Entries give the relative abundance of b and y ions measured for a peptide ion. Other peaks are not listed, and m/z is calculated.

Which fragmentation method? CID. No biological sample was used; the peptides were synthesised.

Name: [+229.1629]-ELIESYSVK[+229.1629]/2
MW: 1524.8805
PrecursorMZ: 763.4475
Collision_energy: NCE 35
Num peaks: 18
359.213 500 b(1)
376.276 589 y(1)
471.261 50 y(6) 2+
472.297 669 b(2)
475.344 210 y(2)
562.376 450 y(3)
584.345 60 y(8) 2+
585.381 709 b(3)
714.424 799 b(4)
725.440 330 y(4)
801.456 290 b(5)
812.472 879 y(5)
941.514 999 y(6)
964.519 220 b(6)
1051.551 280 b(7)
1054.598 599 y(7)
1150.619 150 b(8)
1167.682 509 y(8)

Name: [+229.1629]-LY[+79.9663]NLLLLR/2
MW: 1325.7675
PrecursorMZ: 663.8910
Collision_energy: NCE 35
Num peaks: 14
288.203 280 y(2)
343.254 150 b(1)
401.287 400 y(3)
492.768 20 y(7) 2+
514.371 210 y(4)
586.284 320 b(2)
627.455 280 y(5)
700.327 260 b(3)
741.498 170 y(6)
813.411 509 b(4)
926.495 999 b(5)
984.528 410 y(7)
1039.579 849 b(6)
1152.663 659 b(7)

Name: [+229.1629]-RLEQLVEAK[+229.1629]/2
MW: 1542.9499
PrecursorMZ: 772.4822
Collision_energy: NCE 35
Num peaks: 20
376.276 390 y(1)
386.271 210 b(1)
435.274 20 b(5) 2+
447.313 999 y(2)
484.808 20 b(6) 2+
499.355 120 b(2)
549.329 90 b(7) 2+
576.355 400 y(3)
584.848 30 b(8) 2+
628.398 689 b(3)
675.424 250 y(4)
756.457 150 b(4)
788.508 160 y(5)
869.541 150 b(5)
916.567 609 y(6)
968.609 290 b(6)
1045.609 140 y(7)
1097.652 989 b(7)
1158.693 410 y(8)
1168.689 290 b(8)

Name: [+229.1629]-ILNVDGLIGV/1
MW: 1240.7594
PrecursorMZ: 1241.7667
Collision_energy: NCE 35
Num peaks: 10
456.338 50 b(2)
570.381 190 b(3)
669.450 180 b(4)
784.477 909 b(5)
786.436 10 y(8)
841.498 340 b(6)
899.520 10 y(9)
954.582 909 b(7)
1067.666 999 b(8)
1124.688 310 b(9)

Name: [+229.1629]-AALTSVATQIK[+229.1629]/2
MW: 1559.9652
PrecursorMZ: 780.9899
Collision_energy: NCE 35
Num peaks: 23
301.207 320 b(1)
372.244 599 b(2)
376.276 919 y(1)
444.789 10 y(6) 2+
485.328 629 b(3)
488.305 30 y(7) 2+
489.360 500 y(2)
538.829 20 y(8) 2+
586.376 559 b(4)
595.371 20 y(9) 2+
617.418 360 y(3)
673.408 649 b(5)
718.466 759 y(4)
789.503 779 y(5)
843.514 679 b(7)
888.572 490 y(6)
944.561 310 b(8)
975.604 749 y(7)
1072.620 350 b(9)
1076.651 999 y(8)
1185.704 430 b(10)
1189.735 450 y(9)
1260.772 340 y(10)

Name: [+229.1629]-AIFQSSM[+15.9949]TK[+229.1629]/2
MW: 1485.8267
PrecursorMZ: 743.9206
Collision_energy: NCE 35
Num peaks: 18
301.207 649 b(1)
376.276 500 y(1)
414.291 999 b(2)
463.744 20 y(6) 2+
477.323 340 y(2)
537.279 20 y(7) 2+
561.360 729 b(3)
593.821 30 y(8) 2+
624.359 120 y(3)
689.418 969 b(4)
776.450 340 b(5)
798.423 490 y(5)
863.482 360 b(6)
926.481 330 y(6)
1010.518 529 b(7)
1073.550 649 y(7)
1111.566 160 b(8)
1186.634 270 y(8)

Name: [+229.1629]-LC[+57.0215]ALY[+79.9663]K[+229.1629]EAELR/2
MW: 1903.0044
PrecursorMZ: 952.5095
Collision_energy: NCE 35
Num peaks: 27
288.203 400 y(2)
343.254 290 b(1)
417.246 110 y(3)
488.283 569 y(4)
503.285 410 b(2)
574.322 460 b(3)
609.310 90 y(7) 2+
617.325 290 y(5)
644.350 100 b(6) 2+
687.406 440 b(4)
701.371 320 y(9) 2+
708.872 90 b(7) 2+
744.390 150 b(8) 2+
781.386 569 y(10) 2+
808.912 360 b(9) 2+
865.454 999 b(10) 2+
930.436 989 b(5)
974.583 490 y(6)
1217.613 150 y(7)
1287.694 240 b(6)
1330.697 380 y(8)
1401.734 390 y(9)
1416.736 959 b(7)
1487.773 290 b(8)
1561.765 230 y(10)
1616.816 899 b(9)
1729.900 490 b(10)

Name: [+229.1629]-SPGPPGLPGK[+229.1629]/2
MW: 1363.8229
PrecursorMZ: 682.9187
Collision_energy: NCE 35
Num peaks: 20
317.202 360 b(1)
376.276 90 y(1)
399.258 10 y(6) 2+
433.297 30 y(2)
447.784 529 y(7) 2+
471.276 140 b(3)
476.295 20 y(8) 2+
524.821 370 y(9) 2+
530.350 999 y(3)
568.329 30 b(4)
643.434 60 y(4)
665.382 20 b(5)
700.456 60 y(5)
722.403 70 b(6)
797.508 190 y(6)
835.488 380 b(7)
894.561 300 y(7)
951.582 100 y(8)
989.562 20 b(9)
1048.635 869 y(9)

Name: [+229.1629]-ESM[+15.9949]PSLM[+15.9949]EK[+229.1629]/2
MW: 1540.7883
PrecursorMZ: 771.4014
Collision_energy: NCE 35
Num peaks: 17
359.213 410 b(1)
376.276 660 y(1)
446.245 357 b(2)
475.265 125 y(6) 2+
505.318 178 y(2)
592.299 54 y(8) 2+
593.280 642 b(3)
652.354 214 y(3)
690.333 71 b(4)
777.365 18 b(5)
852.470 54 y(5)
890.449 161 b(6)
949.523 999 y(6)
1037.484 71 b(7)
1096.558 89 y(7)
1166.527 232 b(8)
1183.590 214 y(8)

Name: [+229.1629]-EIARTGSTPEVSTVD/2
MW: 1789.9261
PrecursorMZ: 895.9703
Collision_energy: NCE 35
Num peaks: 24
359.213 82 b(1)
472.297 55 b(2)
523.296 41 b(8) 2+
543.334 41 b(3)
571.822 27 b(9) 2+
636.343 561 b(10) 2+
685.878 561 b(11) 2+
699.435 68 b(4)
729.393 506 b(12) 2+
746.357 110 y(7)
779.917 999 b(13) 2+
800.483 27 b(5)
829.452 862 b(14) 2+
847.404 27 y(8)
857.504 41 b(6)
944.536 55 b(7)
1045.584 246 b(8)
1248.607 41 y(12)
1271.679 164 b(10)
1319.644 68 y(13)
1370.748 137 b(11)
1432.728 82 y(14)
1457.780 41 b(12)
1558.827 27 b(13)

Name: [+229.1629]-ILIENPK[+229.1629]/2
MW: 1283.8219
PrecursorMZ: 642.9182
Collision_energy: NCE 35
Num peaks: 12
343.254 569 b(1)
376.276 210 y(1)
456.338 669 b(2)
473.328 999 y(2)
569.422 579 b(3)
587.371 460 y(3)
698.465 649 b(4)
716.414 529 y(4)
812.508 629 b(5)
829.498 480 y(5)
909.561 30 b(6)
942.582 789 y(6)

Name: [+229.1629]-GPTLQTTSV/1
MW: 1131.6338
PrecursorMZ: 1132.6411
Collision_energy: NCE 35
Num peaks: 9
384.244 10 b(2)
485.292 210 b(3)
535.272 10 y(5)
598.376 509 b(4)
726.435 999 b(5)
827.482 609 b(6)
846.457 120 y(8)
928.530 689 b(7)
1015.562 629 b(8)

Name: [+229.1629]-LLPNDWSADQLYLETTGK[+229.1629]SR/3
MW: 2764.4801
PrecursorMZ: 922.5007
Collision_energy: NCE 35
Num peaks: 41
310.208 12 y(3) 2+
343.254 375 b(1)
389.243 25 y(5) 2+
456.338 637 b(2)
504.288 50 y(7) 2+
553.391 25 b(3)
560.830 62 y(8) 2+
619.409 75 y(3)
642.361 37 y(9) 2+
676.430 175 y(4)
698.904 62 y(10) 2+
777.478 187 y(5)
782.461 999 b(5)
820.446 100 y(12) 2+
855.965 112 y(13) 2+
878.526 375 y(6)
899.481 225 y(14) 2+
968.540 275 b(6)
992.521 912 y(15) 2+
1007.568 312 y(7)
1050.034 75 y(16) 2+
1055.572 137 b(7)
1107.055 100 y(17) 2+
1120.652 412 y(8)
1126.609 212 b(8)
1155.582 937 y(18) 2+
1212.124 300 y(19) 2+
1241.636 412 b(9)
1283.716 337 y(9)
1296.192 387 b(19) 2+
1369.695 150 b(10)
1396.800 125 y(10)
1482.779 87 b(11)
1524.858 125 y(11)
1639.885 50 y(12)
1645.842 37 b(12)
1710.922 37 y(13)
1758.926 12 b(13)
1797.954 37 y(14)
1887.969 37 b(14)
1984.034 25 y(15)

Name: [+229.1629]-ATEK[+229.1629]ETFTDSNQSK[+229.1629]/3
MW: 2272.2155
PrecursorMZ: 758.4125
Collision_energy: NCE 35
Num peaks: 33
301.207 50 b(1)
376.276 90 y(1)
402.255 30 b(2)
444.781 20 b(4) 2+
463.308 90 y(2)
504.762 30 y(7) 2+
509.303 120 b(5) 2+
531.298 50 b(3)
559.827 100 b(6) 2+
578.296 20 y(8) 2+
591.366 60 y(3)
633.361 90 b(7) 2+
683.885 130 b(8) 2+
693.341 50 y(10) 2+
705.409 180 y(4)
741.398 999 b(9) 2+
784.914 70 b(10) 2+
792.441 440 y(5)
841.935 110 b(11) 2+
871.970 90 y(11) 2+
888.555 20 b(4)
905.965 130 b(12) 2+
907.468 70 y(6)
936.491 40 y(12) 2+
949.481 50 b(13) 2+
987.015 100 y(13) 2+
1008.516 90 y(7)
1017.598 20 b(5)
1118.646 20 b(6)
1155.584 50 y(8)
1256.632 60 y(9)
1265.714 20 b(7)
1481.789 20 b(9)